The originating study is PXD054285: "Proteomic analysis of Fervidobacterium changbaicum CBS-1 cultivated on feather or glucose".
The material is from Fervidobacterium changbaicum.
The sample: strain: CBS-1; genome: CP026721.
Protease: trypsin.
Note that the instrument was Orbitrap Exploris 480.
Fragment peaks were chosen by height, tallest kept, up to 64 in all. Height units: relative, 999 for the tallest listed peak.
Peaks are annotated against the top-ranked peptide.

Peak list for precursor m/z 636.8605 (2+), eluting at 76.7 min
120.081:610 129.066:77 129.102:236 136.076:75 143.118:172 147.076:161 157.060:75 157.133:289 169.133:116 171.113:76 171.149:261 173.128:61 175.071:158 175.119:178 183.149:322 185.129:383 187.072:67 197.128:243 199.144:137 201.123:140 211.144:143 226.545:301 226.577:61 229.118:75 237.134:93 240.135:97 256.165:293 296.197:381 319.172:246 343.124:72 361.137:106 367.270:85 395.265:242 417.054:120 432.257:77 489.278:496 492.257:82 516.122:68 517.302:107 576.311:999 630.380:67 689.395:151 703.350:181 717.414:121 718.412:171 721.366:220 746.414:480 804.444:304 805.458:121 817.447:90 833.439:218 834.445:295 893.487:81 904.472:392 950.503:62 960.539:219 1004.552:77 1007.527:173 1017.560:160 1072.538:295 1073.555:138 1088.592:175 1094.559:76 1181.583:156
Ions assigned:
- 175.12: y1+
- 718.41: y6+
- 833.44: y7+
- 904.47: y8+
- 1017.56: y9+
- 1088.59: y10+
- 185.13: b2+
- 256.17: b3+
- 157.13: a2+
Proposed peptide: ALALADSLELTR - confident, 99%
Modified residues: none
Matched intensity: 18%
Bonds covered: 6 of 11
Protein: HD domain-containing protein (CBS1_02270, A0AAE5XB26)
Position in protein: 127-138
Measured neutral mass: 1271.706 Da
Stretches of unproven order: A1-L2, S7-T11
Likely interfering peptide: NPHVSSVILGVSSLEQLK [z=3] - y4+ 517.30, y5+ 630.38, y6+ 717.41, b7+ 721.37, y7+ 804.44, b8+ 834.45, y9+ 960.54, b10+ 1004.55